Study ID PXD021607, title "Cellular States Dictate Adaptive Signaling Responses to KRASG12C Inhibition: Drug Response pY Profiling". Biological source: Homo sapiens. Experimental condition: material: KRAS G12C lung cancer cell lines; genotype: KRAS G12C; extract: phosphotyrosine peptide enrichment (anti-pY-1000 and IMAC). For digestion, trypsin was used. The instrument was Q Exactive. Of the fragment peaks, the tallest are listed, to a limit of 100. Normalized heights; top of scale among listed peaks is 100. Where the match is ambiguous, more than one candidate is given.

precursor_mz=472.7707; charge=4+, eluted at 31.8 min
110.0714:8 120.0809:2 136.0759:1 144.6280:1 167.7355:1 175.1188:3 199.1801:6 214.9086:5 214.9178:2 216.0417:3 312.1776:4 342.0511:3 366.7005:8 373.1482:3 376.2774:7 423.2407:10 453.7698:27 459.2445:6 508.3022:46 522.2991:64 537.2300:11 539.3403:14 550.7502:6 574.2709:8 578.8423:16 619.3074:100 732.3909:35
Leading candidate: (tmt)-IC(cam)LDLQALLY(ph)K(tmt)
Estimated confidence: 0.90
Chemical formula: C78[13C]8H145N16[15N]2O24PS
Error: +10.1 ppm
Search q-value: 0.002
Source protein: Platelet factor 4 variant (PF4V1, P10720)
Location: 85-95
Protein's organism: Homo sapiens
Neutral mass: 1887.054 Da
Peak labels:
136.0759 → Y immonium
216.0417 → Y(ph) immonium
366.7005 → y3²⁺
376.2774 → y1
423.2407 → y4²⁺
619.3074 → y2
732.3909 → y3